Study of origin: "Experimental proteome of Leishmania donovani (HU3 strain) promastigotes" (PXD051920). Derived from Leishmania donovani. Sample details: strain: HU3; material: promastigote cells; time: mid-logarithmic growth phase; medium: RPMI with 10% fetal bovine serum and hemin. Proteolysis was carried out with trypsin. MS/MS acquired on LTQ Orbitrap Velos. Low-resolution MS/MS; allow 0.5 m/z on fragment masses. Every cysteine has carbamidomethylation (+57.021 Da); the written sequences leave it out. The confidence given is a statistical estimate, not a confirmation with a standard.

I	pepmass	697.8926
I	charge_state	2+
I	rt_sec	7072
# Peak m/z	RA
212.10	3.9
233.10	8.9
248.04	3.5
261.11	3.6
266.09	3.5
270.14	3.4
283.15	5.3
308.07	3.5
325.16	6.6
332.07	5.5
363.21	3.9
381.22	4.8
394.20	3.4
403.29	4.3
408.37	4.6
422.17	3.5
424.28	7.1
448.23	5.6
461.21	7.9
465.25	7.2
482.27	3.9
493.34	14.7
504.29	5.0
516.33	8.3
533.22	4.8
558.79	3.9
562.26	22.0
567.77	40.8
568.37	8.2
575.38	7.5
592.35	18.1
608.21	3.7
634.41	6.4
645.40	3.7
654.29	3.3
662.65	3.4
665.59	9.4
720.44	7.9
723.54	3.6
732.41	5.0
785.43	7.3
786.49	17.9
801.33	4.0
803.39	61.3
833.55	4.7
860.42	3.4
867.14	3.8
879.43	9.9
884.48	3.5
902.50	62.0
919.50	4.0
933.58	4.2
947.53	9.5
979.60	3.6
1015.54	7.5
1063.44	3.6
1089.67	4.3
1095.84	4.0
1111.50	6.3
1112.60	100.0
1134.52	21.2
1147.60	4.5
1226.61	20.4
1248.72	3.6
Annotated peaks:
  332.07 y3+
  461.21 y4+
  562.26 y5+
  803.39 y7+
  902.50 y8+
  1015.54 y9+
  1112.60 y10+
  1226.61 y11+
  283.15 b3+
  493.34 b5+
  592.35 b6+
  720.44 b7+
  833.55 b8+
  1063.44 b10+
  1248.72 b12+
  785.43 y7-H2O+
  884.48 y8-H2O+
  266.09 b3-NH3+
  363.21 b4-NH3+
  575.38 b6-NH3+
  465.25 a5+
Ranking: {"APNPIVQITENAK": "98%"}
Elemental formula: C61H103N17O20; Monoisotopic mass: 1393.7565 Da; Neutral mass: 1393.771 Da; Order taken from the database: A1-P2, N11-A12